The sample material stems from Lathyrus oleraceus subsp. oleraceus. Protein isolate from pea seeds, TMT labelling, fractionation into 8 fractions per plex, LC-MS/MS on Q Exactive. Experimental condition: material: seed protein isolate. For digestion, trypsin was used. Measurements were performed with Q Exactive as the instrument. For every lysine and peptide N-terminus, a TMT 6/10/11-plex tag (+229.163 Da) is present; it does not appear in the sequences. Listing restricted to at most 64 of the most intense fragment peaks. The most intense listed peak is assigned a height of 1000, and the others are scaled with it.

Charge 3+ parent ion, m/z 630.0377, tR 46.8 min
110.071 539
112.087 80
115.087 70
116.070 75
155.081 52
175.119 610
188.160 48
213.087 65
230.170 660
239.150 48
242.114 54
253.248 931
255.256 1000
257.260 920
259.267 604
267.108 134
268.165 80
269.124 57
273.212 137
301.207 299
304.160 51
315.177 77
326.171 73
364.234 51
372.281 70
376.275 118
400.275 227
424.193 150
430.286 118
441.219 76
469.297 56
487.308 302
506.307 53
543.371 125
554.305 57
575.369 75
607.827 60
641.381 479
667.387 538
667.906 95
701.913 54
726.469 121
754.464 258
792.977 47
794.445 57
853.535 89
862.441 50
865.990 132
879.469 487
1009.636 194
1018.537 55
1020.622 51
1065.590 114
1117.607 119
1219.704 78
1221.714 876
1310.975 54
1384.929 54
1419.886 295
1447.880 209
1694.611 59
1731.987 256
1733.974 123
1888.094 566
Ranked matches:
* AVSPGLVRPDLLHER - 99%
Elemental formula: C81[13C]4H143N24[15N]O23 | Theoretical neutral mass: 1887.0893 Da | Error: +1.0 ppm | Explained intensity: 61% | Cleavages seen: 12 of 14 | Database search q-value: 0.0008 | Protein match: Oil body-associated protein 2A (KIW84_015179, A0A9D5BQ22) | Location: 178-192 | Protein's organism: Pisum sativum | Observed mass: 1887.091 Da | Stretches of unproven order: P4-G5, P9-D10
Matched peaks:
- 175.119: y1
- 304.160: y2
- 441.219: y3
- 554.305: y4
- 667.387: y5
- 879.469: y7
- 794.445: y14++
- 301.207: b1
- 400.275: b2
- 487.308: b3
- 641.381: b5
- 754.464: b6
- 853.535: b7
- 1009.636: b8
- 1221.714: b10
- 667.906: b11++
- 1447.880: b12
- 792.977: b13++
- 424.193: y3-NH3
- 862.441: y7-NH3
- 1018.537: y8-NH3
- 1117.607: y9-NH3
- 469.297: b3-H2O
- 273.212: a1
- 372.281: a2
- 726.469: a6
- 1419.886: a12
- 1888.094: precursor
- 155.081: internal PG
- 213.087: internal PD
- 242.114: internal SPG
- 267.108: internal HE
- 268.165: internal PGL
- 326.171: internal PDL
- 364.234: internal LLH
- 110.071: H immonium
- 112.087: R-NH3 immonium
- 230.170: intact tag